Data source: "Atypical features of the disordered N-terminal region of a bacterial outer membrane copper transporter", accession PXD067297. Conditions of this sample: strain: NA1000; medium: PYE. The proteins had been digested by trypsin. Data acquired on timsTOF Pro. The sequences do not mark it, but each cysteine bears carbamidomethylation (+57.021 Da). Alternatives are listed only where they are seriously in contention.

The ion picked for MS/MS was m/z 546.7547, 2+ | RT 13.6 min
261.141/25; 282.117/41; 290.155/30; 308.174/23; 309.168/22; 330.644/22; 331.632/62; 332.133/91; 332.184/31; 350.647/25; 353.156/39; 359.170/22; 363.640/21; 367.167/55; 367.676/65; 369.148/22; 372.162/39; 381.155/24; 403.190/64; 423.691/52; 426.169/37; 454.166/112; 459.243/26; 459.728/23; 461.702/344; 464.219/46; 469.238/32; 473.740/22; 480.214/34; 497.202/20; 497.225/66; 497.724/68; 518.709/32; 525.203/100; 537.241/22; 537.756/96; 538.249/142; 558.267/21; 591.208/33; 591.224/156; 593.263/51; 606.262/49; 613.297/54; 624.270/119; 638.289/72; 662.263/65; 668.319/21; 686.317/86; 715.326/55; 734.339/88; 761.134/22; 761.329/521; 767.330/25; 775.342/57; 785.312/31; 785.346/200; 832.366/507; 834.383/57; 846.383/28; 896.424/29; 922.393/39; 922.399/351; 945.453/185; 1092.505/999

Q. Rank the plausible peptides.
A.
1. VAHGDSGHALE - near certain, 99%

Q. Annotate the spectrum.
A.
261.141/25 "y2"; 282.117/41 "int. SGH"; 290.155/30 "unassigned"; 308.174/23 "b3"; 309.168/22 "unassigned"; 330.644/22 "unassigned"; 331.632/62 "unassigned"; 332.133/91 "unassigned"; 332.184/31 "y3"; 350.647/25 "unassigned"; 353.156/39 "int. SGHA"; 359.170/22 "unassigned"; 363.640/21 "unassigned"; 367.167/55 "unassigned"; 367.676/65 "unassigned"; 369.148/22 "unassigned"; 372.162/39 "b8-H2O²⁺"; 381.155/24 "unassigned"; 403.190/64 "unassigned"; 423.691/52 "unassigned"; 426.169/37 "unassigned"; 454.166/112 "unassigned"; 459.243/26 "unassigned"; 459.728/23 "unassigned"; 461.702/344 "y9²⁺"; 464.219/46 "b10-H2O²⁺"; 469.238/32 "y4"; 473.740/22 "unassigned"; 480.214/34 "b5"; 497.202/20 "unassigned"; 497.225/66 "y10²⁺"; 497.724/68 "y10²⁺ M+1"; 518.709/32 "unassigned"; 525.203/100 "unassigned"; 537.241/22 "unassigned"; 537.756/96 "precursor-H2O²⁺"; 538.249/142 "precursor-NH3²⁺"; 558.267/21 "unassigned"; 591.208/33 "unassigned"; 591.224/156 "unassigned"; 593.263/51 "unassigned"; 606.262/49 "b7-H2O"; 613.297/54 "y6"; 624.270/119 "b7"; 638.289/72 "unassigned"; 662.263/65 "unassigned"; 668.319/21 "unassigned"; 686.317/86 "unassigned"; 715.326/55 "unassigned"; 734.339/88 "unassigned"; 761.134/22 "unassigned"; 761.329/521 "b8"; 767.330/25 "y8-H2O"; 775.342/57 "unassigned"; 785.312/31 "unassigned"; 785.346/200 "y8"; 832.366/507 "b9"; 834.383/57 "unassigned"; 846.383/28 "unassigned"; 896.424/29 "unassigned"; 922.393/39 "unassigned"; 922.399/351 "y9"; 945.453/185 "b10"; 1092.505/999 "precursor"

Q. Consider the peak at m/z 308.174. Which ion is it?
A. m/z 308.174, ion b3, the first 3 residues (VAH), charge 1+.

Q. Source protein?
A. TonB-dependent receptor (CCNA_03227, A0A0H3CB54), residues 188 to 198.

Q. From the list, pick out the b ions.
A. b3, b5, b7, b8, b9 and b10.

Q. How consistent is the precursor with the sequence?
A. Expected m/z 546.7571; deviation -4.3 ppm.